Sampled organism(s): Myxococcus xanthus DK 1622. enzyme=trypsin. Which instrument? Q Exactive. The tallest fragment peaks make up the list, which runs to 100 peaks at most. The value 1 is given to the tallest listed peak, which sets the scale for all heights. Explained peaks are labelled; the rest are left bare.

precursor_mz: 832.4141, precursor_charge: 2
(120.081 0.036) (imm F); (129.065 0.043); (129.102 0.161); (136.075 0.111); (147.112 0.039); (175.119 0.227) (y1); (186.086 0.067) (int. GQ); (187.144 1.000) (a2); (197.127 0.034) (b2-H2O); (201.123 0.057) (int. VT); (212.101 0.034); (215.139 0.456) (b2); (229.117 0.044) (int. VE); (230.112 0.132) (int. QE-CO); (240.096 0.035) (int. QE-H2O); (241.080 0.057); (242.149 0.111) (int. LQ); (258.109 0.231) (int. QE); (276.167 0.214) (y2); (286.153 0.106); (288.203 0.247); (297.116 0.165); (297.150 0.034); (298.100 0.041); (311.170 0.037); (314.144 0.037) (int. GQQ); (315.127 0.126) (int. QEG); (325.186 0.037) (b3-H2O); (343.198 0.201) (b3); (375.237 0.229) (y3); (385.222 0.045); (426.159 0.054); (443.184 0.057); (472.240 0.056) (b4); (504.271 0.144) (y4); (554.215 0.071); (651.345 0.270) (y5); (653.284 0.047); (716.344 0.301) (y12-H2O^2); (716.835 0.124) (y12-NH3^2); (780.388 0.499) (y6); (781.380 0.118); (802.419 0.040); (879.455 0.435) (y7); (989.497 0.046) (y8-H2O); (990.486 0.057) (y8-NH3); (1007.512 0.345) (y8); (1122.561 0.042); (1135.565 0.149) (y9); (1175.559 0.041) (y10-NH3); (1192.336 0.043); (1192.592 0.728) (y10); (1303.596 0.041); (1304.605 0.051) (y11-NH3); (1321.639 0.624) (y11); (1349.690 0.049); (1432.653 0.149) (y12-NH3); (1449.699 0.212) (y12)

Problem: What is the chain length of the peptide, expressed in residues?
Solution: A total of 14 residues.

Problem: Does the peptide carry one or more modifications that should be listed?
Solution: No modifications to list.

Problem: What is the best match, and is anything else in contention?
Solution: TLQEGQQVEFEVTR
P(correct): 0.90

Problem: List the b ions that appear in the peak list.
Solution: b2, b3 and b4.

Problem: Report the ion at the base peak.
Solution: m/z: 187.144 | Ion: a2 | Description: the first 2 residues (TL), charge 1+, minus CO